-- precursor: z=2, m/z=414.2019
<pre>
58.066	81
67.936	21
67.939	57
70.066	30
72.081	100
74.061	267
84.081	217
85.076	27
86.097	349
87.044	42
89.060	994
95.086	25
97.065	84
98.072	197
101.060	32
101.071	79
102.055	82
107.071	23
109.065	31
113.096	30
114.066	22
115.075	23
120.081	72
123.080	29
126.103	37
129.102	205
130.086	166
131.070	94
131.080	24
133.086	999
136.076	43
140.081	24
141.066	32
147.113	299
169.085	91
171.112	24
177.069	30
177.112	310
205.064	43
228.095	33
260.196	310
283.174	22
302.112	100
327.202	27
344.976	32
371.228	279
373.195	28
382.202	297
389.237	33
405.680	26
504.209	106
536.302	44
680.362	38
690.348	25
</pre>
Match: M(+15.99)GSFELK
Estimated confidence: 99%
Not ruled out: none
Molecular formula: C36H58N8O12S
Calculated monoisotopic mass: 826.3895 Da
Matched intensity: 39%
Bonds covered: 6 of 6
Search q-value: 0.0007
Taxon: Chlamydomonas reinhardtii
Neutral mass: 826.389 Da
Residues whose order the peaks leave open: none
Assigned peaks: 86.097: immonium L/I | 260.196: y2 | 147.113: y1 | 382.202: precursor-CH4SO^2 | 371.228: y3-H2O | 84.081: immonium K-NH3 | 129.102: y1-H2O | 130.086: y1-NH3 | 504.209: b5-CH4SO | 102.055: immonium E | 120.081: immonium F | 536.302: y4 | 205.064: b2 | 680.362: y6 | 228.095: b3-CH4SO | 389.237: y3 | 141.066: b2-CH4SO | 177.069: a2

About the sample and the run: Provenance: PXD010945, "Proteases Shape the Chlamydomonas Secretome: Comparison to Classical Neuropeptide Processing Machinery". Taxon: Chlamydomonas reinhardtii. Experimental condition: material: soluble secretome of mating gametes; extract: SDS-PAGE gel slice, tryptic digest. The protease here was trypsin. The peptides were measured on Orbitrap Fusion.